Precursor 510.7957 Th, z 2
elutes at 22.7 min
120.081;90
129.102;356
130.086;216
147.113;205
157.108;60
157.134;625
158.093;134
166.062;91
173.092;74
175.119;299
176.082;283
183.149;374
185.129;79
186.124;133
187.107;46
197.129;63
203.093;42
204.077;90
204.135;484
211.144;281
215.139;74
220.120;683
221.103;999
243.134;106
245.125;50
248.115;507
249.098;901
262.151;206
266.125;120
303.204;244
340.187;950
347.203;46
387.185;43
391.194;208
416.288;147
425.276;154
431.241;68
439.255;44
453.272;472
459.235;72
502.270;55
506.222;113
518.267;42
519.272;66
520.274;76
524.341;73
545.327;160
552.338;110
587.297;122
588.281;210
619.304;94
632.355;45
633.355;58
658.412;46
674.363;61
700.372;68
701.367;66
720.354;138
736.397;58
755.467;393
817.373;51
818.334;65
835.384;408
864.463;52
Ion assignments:
147.113 y1
204.135 y2
303.204 y3
416.288 y4
545.327 y5
658.412 y6
755.467 y7
266.125 b2
129.102 y1-H2O
130.086 y1-NH3
186.124 y2-H2O
187.107 y2-NH3
248.115 b2-H2O
249.098 b2-NH3
459.235 b4-NH3
587.297 b5-H2O
588.281 b5-NH3
700.372 b6-H2O
701.367 b6-NH3
340.187 int(PIE)
453.272 int(PIEI)
552.338 int(PIEIV)
Ranking:
#1 QHPIEIVGK [99%]
Mods: none
Formula: C46H77N13O13
Precursor error: +0.5 ppm
Share of listed intensity explained: 47%
Backbone bonds with an ion: 7 of 8
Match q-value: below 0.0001
From protein: Ketol-acid reductoisomerase (NADP(+)) (ilvC, B4F1U6)
Organism: Proteus mirabilis
Order not fixed by the main ion series: Q1-H2
Another precursor seems to contribute: RQLFETAR/2 at m/z 510.78, with y1 175.119, y3 347.203, b5 674.363, y6 736.397, y7 864.463

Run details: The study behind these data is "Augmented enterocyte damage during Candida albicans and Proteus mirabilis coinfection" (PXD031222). Organisms in this study: Candida albicans and Proteus mirabilis HI4320. Sample details: strain: HI4320; medium: KBM cell culture medium; treatment: none (unconditioned medium); time: 5 h. Protease for the digest: trypsin. Acquisition instrument: Q Exactive HF.